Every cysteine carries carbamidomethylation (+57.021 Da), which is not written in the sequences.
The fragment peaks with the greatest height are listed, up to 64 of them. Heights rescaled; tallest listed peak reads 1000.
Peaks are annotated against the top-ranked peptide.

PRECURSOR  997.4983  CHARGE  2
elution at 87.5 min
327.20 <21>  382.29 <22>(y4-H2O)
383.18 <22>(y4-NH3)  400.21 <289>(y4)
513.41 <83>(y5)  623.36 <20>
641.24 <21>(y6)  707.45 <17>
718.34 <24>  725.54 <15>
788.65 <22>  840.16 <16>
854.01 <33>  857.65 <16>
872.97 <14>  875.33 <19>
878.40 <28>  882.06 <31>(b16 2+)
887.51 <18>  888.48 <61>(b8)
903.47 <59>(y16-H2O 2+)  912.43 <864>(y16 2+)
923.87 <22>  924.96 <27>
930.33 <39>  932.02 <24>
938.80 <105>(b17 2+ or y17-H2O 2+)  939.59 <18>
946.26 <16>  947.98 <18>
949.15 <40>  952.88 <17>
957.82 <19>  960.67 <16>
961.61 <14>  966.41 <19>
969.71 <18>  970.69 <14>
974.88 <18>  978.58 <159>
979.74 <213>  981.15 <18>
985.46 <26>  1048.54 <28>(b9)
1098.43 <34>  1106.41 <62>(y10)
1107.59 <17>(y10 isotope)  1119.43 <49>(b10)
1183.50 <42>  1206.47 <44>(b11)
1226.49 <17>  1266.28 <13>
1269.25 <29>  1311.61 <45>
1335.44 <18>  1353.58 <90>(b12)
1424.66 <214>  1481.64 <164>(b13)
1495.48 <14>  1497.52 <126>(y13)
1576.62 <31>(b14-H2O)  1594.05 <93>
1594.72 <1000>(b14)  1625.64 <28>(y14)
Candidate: VAPTKPMYCASFQLPANV
Assignment confidence: confident
Also possible: nothing close
Chemical formula: C90H140N22O25S2 | Precursor mass error: +1.0 ppm | Bond coverage: 11 of 17 | Source protein: tRNA (guanine(37)-N(1))-methyltransferase (TRM5, P38793) | Location: 482-499 | Species: Saccharomyces cerevisiae | Measured neutral mass: 1992.982 Da

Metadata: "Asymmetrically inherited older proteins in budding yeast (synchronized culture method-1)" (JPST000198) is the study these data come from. The sample was obtained from Saccharomyces cerevisiae. Protease used: trypsin. The data come from LTQ Orbitrap. MS2 resolution: low (0.5 m/z tolerance).